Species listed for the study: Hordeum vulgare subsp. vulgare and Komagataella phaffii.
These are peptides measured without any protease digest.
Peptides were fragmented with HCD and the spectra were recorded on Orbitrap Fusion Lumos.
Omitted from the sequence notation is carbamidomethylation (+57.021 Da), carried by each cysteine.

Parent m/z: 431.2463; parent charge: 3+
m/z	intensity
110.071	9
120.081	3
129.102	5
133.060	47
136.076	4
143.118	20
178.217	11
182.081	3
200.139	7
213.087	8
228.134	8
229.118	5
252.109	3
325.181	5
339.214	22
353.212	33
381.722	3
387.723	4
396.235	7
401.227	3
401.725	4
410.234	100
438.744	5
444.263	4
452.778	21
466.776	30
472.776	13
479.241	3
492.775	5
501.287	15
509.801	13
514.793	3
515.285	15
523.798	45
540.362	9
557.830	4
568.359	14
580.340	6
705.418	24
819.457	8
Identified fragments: {"b8^2+": 410.234, "y1": 133.060, "b10^2+": 523.798, "b7^2+": 353.212, "b9^2+": 466.776, "b7": 705.418, "a2": 143.118, "b10-NH3^2+": 515.285, "b6": 568.359, "a6": 540.362, "immonium H": 110.071, "b8": 819.457, "y2-H2O": 228.134, "b11^2+": 580.340, "y2-NH3": 229.118, "b8-NH3^2+": 401.725, "b10-H2O^2+": 514.793, "internal HN": 252.109, "internal HNLN": 479.241, "b8-H2O^2+": 401.227}
ID: GIARGIHNLNLN
Probability correct: 99%
Modifications: none; Monoisotopic mass: 1290.7157 Da; Share of listed intensity explained: 70%; Backbone bonds with an ion: 6 of 11; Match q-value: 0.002; Observed mass: 1290.717 Da; Order not shown by the fragments: G1-I6